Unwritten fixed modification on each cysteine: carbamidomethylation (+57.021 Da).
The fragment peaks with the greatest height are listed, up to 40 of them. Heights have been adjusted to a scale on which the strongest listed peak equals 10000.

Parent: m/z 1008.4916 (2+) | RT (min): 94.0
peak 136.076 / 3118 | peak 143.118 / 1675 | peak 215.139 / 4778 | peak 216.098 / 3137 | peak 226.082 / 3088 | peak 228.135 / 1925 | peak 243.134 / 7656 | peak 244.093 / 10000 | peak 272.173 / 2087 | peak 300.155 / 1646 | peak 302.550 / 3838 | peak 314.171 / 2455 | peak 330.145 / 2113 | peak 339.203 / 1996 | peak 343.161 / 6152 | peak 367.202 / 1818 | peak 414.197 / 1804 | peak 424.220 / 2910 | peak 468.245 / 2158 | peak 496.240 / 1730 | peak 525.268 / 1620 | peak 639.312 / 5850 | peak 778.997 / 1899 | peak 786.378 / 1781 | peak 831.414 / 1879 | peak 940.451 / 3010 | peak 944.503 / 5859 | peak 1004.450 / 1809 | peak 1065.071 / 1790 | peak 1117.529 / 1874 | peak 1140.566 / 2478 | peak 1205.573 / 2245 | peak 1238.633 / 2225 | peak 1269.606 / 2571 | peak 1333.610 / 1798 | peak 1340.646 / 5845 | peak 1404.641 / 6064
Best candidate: VGINEVAESIM(+15.99)AFNTNYK (confidence 90%)
Modified residues: oxidation on M11 | Chemical formula: C88H138N22O30S | Monoisotopic mass: 2014.9670 Da | Cleavages seen: 8 of 17 | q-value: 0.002 | Source protein: Mitochondrial-processing peptidase subunit beta (KK1_030138, A0A151S069) | Precursor neutral mass: 2014.969 Da
Assignments: 136.076 immonium Y, 300.155 EVA internal, 343.161 NEV internal, 367.202 b4-NH3+, 414.197 GINE internal, 424.220 y3+, 496.240 b5-NH3+, 525.268 y4+, 639.312 y5+, 786.378 y6+, 940.451 y8-CH4SO+, 1004.450 y8+, 1117.529 y9+, 1140.566 y10-CH4SO+, 1269.606 y11-CH4SO+, 1333.610 y11+, 1340.646 y12-CH4SO+, 1404.641 y12+

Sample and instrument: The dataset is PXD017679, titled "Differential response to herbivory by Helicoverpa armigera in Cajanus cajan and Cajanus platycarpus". The sample originates from Cajanus cajan. Experimental condition: material: leaf. enzyme=trypsin. Spectrometer: Q Exactive HF.